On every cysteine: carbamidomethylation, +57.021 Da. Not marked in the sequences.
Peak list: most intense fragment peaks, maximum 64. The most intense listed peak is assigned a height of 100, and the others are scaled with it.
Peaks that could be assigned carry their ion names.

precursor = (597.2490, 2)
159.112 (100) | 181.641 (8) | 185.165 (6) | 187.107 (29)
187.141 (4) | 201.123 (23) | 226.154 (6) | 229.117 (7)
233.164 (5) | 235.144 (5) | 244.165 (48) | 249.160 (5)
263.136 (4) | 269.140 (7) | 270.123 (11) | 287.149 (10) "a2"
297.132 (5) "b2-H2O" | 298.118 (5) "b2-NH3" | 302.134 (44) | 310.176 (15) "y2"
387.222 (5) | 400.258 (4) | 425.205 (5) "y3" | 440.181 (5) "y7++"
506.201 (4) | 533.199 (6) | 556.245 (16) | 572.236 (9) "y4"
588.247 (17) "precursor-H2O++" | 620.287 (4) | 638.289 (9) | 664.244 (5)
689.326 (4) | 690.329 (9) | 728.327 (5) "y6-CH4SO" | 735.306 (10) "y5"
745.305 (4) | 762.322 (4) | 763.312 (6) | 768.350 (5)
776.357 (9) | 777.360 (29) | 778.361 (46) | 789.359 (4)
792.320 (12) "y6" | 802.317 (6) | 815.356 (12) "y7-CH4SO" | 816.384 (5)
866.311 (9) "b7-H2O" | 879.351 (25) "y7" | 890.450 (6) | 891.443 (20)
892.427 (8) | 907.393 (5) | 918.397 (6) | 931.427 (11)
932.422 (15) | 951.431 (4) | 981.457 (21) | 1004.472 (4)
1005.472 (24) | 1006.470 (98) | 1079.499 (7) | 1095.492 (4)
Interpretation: QWSGYM(+15.99)DYK
Confidence: 0.90
Alternatives: none close
Monoisotopic mass: 1192.4859 Da
Precursor mass error: -2.1 ppm
Backbone bonds with an ion: 6 of 8
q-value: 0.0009
From protein: Vacuolar serine-type carboxypeptidase ATG42 (ATG42, P38109)
Position in protein: 93-101
Observed mass: 1192.483 Da
Order not fixed by the main ion series: Q1-W2, Y8-K9

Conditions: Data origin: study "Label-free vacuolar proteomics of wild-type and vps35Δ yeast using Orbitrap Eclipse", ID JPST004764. Sample species: Saccharomyces cerevisiae. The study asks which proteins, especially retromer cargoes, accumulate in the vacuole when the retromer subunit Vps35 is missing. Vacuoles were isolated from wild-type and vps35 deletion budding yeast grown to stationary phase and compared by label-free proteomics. Vacuole isolation from stationary-phase cells; digestion with the Preomics iST kit; label-free DDA on an Orbitrap Eclipse with FAIMS (-45/-65 V); Proteome Discoverer search against UniProt yeast, 1% FDR. Experimental condition: strain: BY4741; material: isolated vacuoles; genotype: vps35 deletion; time: stationary phase. The protease used was trypsin. The instrument in this experiment was Orbitrap Eclipse; ions were fragmented by HCD.